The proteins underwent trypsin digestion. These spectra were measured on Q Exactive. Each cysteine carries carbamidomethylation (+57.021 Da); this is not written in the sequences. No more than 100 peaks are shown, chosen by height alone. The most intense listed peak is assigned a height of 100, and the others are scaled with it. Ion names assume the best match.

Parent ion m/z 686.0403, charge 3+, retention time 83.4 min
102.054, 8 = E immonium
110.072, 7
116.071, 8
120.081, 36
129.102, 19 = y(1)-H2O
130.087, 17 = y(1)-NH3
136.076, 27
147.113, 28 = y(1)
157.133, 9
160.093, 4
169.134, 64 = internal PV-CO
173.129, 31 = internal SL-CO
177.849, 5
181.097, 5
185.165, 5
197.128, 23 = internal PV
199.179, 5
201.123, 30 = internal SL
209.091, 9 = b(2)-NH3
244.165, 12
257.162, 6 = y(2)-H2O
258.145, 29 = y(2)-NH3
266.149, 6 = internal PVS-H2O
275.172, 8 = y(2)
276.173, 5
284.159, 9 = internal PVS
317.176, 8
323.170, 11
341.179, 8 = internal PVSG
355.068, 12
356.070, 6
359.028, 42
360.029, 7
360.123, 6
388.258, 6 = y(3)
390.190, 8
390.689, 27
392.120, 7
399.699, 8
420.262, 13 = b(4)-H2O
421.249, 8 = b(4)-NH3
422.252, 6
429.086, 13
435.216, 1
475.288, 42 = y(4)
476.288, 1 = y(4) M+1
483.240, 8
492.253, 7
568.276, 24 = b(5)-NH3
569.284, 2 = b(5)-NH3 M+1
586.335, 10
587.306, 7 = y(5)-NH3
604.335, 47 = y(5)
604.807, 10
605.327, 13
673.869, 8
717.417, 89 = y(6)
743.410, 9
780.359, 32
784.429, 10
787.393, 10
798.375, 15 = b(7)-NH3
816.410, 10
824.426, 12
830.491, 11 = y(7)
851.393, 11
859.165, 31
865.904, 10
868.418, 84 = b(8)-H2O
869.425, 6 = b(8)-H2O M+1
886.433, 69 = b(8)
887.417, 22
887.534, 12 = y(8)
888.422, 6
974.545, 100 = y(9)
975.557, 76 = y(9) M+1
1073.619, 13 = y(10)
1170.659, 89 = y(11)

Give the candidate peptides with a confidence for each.
QPLVM[Oxidation]ETAPVSGLLESLQK - 99%

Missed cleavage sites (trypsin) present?
None present.

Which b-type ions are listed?
b8.